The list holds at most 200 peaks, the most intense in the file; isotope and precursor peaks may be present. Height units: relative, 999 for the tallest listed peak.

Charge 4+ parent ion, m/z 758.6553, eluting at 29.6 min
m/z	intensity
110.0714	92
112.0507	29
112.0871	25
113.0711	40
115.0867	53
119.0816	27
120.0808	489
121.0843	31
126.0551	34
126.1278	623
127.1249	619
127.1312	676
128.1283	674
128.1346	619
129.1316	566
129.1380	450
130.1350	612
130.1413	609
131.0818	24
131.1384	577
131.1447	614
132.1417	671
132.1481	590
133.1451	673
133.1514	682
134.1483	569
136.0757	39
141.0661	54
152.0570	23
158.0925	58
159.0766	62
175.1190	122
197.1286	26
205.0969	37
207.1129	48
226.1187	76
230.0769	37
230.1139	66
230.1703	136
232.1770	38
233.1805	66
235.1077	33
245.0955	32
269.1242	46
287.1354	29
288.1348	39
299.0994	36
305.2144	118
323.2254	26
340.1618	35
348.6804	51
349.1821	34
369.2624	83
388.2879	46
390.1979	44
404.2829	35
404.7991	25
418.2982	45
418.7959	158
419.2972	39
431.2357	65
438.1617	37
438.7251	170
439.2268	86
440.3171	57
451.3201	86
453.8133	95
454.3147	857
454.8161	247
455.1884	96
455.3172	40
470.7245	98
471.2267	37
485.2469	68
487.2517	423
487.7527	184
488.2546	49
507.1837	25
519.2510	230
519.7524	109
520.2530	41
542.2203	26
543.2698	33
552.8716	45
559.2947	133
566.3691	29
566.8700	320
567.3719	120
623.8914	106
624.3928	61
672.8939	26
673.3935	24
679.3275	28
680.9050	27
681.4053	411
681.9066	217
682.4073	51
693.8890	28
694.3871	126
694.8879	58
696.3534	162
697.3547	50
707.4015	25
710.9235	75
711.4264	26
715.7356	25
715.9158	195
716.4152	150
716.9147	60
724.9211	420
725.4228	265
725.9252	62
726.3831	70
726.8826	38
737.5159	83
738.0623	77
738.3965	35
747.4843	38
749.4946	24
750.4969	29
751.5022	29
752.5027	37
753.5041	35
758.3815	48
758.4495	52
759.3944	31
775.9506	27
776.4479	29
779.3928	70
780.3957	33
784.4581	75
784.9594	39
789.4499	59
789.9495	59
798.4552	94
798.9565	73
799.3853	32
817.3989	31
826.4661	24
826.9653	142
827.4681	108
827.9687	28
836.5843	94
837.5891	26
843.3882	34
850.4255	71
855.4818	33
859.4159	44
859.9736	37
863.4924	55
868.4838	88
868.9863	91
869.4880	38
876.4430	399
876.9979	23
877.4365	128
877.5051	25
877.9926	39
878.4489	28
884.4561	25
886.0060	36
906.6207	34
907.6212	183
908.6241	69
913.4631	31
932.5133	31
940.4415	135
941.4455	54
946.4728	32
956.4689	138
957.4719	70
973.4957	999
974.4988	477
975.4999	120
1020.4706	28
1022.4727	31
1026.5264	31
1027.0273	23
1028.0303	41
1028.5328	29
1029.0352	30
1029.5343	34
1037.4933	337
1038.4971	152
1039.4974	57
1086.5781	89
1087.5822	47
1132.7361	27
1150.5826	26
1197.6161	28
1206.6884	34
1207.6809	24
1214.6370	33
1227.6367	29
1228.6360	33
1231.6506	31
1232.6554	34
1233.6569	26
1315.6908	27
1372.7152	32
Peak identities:
175.1190 → y1 +R
431.2357 → y3 +QQ
559.2947 → y4 +Q
696.3534 → y5 +H
348.6804 → y5²⁺
843.3882 → y6 +M[Oxidation]
940.4415 → y7 +P
470.7245 → y7²⁺
1037.4933 → y8 +P
519.2510 → y8²⁺
1150.5826 → y9 +L
737.5159 → b1 +[TMTpro]-K[TMTpro]
369.2624 → b1²⁺
836.5843 → b2 +V
418.7959 → b2²⁺
907.6212 → b3 +A
454.3147 → b3²⁺
1132.7361 → b5 +PQ
566.8700 → b5²⁺
623.8914 → b6²⁺ +N
681.4053 → b7²⁺ +D
724.9211 → b8²⁺ +S
798.4552 → b9²⁺ +F
826.9653 → b10²⁺ +G
158.0925 → y1-NH3
679.3275 → y5-NH3
779.3928 → y6-CH4SO
876.4430 → y7-CH4SO
438.7251 → y7-CH4SO²⁺
973.4957 → y8-CH4SO
1020.4706 → y8-NH3
487.2517 → y8-CH4SO²⁺
1086.5781 → y9-CH4SO
1214.6370 → y10-CH4SO
1315.6908 → y11-CH4SO
1372.7152 → y12-CH4SO
672.8939 → b7-NH3²⁺
715.9158 → b8-H2O²⁺
789.4499 → b9-H2O²⁺
868.4838 → b11-H2O²⁺
932.5133 → b12-H2O²⁺
131.0818 → int GT-CO
141.0661 → int GT-H2O
159.0766 → int GT
205.0969 → int FG
207.1129 → int SF-CO
226.1187 → int PQ
230.0769 → int ND
230.1139 → int TQ
235.1077 → int SF
245.0955 → int PM[Oxidation]
269.1242 → int GTQ-H2O
287.1354 → int GTQ
340.1618 → int PQN
455.1884 → int PQND
542.2203 → int PQNDS
110.0714 → imm(H)
112.0871 → imm(R-NH3)
120.0808 → imm(F)
305.2144 → tag ion
126.1278 → reporter
127.1249 → reporter
127.1312 → reporter
128.1283 → reporter
128.1346 → reporter
129.1316 → reporter
129.1380 → reporter
130.1350 → reporter
130.1413 → reporter
131.1384 → reporter
131.1447 → reporter
132.1417 → reporter
132.1481 → reporter
133.1451 → reporter
133.1514 → reporter
134.1483 → reporter
121.0843 → imm(F) iso1
349.1821 → y5²⁺ iso1
419.2972 → b2²⁺ iso1
439.2268 → y7-CH4SO²⁺ iso1
454.8161 → b3²⁺ iso1
455.3172 → b3²⁺ iso2
471.2267 → y7²⁺ iso1
487.7527 → y8-CH4SO²⁺ iso1
488.2546 → y8-CH4SO²⁺ iso2
519.7524 → y8²⁺ iso1
520.2530 → y8²⁺ iso2
567.3719 → b5²⁺ iso1
624.3928 → b6²⁺ iso1
673.3935 → b7-NH3²⁺ iso1
681.9066 → b7²⁺ iso1
682.4073 → b7²⁺ iso2
697.3547 → y5 iso1
716.4152 → b8-H2O²⁺ iso1
716.9147 → b8-H2O²⁺ iso2
725.4228 → b8²⁺ iso1
725.9252 → b8²⁺ iso2
780.3957 → y6-CH4SO iso1
789.9495 → b9-H2O²⁺ iso1
798.9565 → b9²⁺ iso1
827.4681 → b10²⁺ iso1
827.9687 → b10²⁺ iso2
837.5891 → b2 iso1
868.9863 → b11-H2O²⁺ iso1
869.4880 → b11-H2O²⁺ iso2
908.6241 → b3 iso1
941.4455 → y7 iso1
974.4988 → y8-CH4SO iso1
975.4999 → y8-CH4SO iso2
1038.4971 → y8 iso1
1039.4974 → y8 iso2
1087.5822 → y9-CH4SO iso1
Matches: {"[TMTpro]-K[TMTpro]VAPQNDSFGTQLPPM[Oxidation]HQQQR": "99%"}
Formula: C119[13C]14H213N35[15N]4O39S
Calculated monoisotopic mass: 3030.5955 Da
Precursor mass error: -1.1 ppm
Matched intensity: 85%
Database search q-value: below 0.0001
Taxon: Homo sapiens
Observed mass: 3030.592 Da
Order taken from the database: P4-Q5, T11-Q12

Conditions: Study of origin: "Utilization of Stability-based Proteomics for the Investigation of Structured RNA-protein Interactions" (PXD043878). Species: Homo sapiens. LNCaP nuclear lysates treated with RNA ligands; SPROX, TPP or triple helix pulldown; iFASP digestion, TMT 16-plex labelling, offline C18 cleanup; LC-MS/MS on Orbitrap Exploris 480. Conditions of this sample: strain: LNCaP; material: nuclear lysate. Digested with trypsin. The mass spectrometer used was Orbitrap Exploris 480, with HCD as the fragmentation method.